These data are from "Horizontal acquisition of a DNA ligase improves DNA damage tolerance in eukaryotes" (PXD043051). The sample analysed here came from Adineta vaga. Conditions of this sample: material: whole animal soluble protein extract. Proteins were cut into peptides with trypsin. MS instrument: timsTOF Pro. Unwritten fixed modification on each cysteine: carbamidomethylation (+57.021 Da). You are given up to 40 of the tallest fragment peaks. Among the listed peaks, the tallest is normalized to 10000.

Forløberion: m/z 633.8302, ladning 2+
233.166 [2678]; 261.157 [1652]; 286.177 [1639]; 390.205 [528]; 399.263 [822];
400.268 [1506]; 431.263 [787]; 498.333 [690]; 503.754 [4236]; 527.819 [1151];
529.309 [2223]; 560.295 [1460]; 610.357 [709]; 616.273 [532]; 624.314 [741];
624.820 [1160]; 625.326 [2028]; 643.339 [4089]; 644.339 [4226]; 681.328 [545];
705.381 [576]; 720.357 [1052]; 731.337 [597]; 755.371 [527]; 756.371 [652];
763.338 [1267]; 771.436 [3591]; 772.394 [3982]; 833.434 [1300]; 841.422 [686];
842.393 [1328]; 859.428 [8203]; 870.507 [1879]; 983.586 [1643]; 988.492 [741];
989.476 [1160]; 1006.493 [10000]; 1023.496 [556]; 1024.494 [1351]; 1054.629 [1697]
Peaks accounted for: 400.268 -> y3 | 529.309 -> y4 | 644.339 -> y5 | 772.394 -> y6 | 859.428 -> y7 | 1006.493 -> y8 | 503.754 -> y8++ | 560.295 -> y9++ | 261.157 -> b2 | 1023.496 -> b8 | 755.371 -> y6-NH3 | 841.422 -> y7-H2O | 842.393 -> y7-NH3 | 988.492 -> y8-H2O | 989.476 -> y8-NH3 | 233.166 -> a2 | 624.820 -> precursor-H2O++ | 625.326 -> precursor-NH3++
Candidates, best first:
  FLFSQDERPK	moderate
  FIFSQDERPK	very weak
These differ only by I and L, which have the same mass.
Measured neutral mass: 1265.646 Da